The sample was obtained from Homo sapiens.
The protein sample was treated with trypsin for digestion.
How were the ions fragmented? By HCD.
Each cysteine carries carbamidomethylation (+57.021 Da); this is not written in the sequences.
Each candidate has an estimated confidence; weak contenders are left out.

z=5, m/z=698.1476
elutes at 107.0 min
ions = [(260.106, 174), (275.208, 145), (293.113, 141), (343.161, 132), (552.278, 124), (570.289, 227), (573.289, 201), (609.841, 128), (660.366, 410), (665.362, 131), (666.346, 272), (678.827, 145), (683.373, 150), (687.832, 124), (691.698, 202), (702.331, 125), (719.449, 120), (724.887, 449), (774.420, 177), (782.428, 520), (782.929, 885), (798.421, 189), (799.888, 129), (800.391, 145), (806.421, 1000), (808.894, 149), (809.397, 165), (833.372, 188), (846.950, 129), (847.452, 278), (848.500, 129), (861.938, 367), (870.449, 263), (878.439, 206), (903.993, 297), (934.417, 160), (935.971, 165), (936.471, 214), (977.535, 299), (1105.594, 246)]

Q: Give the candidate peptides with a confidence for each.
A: QVLDNLTMEKSDLEMQYETLQEELM[Oxidation]ALKK, probability 0.99

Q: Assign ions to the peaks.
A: y13++ 806.421 | y12++ 724.887 | y11++ 660.366 | y14-NH3++ 861.938 | y8 977.535 | b6-NH3 666.346 | y14++ 870.449 | y9 1105.594 | b5 570.289 | y15++ iso1 936.471 | y13-CH4SO++ 774.420 | int MQ 260.106 | y15++ 935.971 | b14++ iso1 809.397 | b6 683.373 | b14++ 808.894 | b14-H2O++ iso1 800.391 | b12-H2O++ 678.827 | y2 275.208 | int YE 293.113 | int LDN 343.161 | b6-H2O 665.362 | b14-H2O++ 799.888 | y7 848.500 | y10++ 609.841 | b5-H2O 552.278 | b12++ 687.832 | y6 719.449

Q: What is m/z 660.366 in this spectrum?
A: The annotation at m/z 660.366 is y11++, which stands for the last 11 residues (TLQEELMALKK), charge 2+.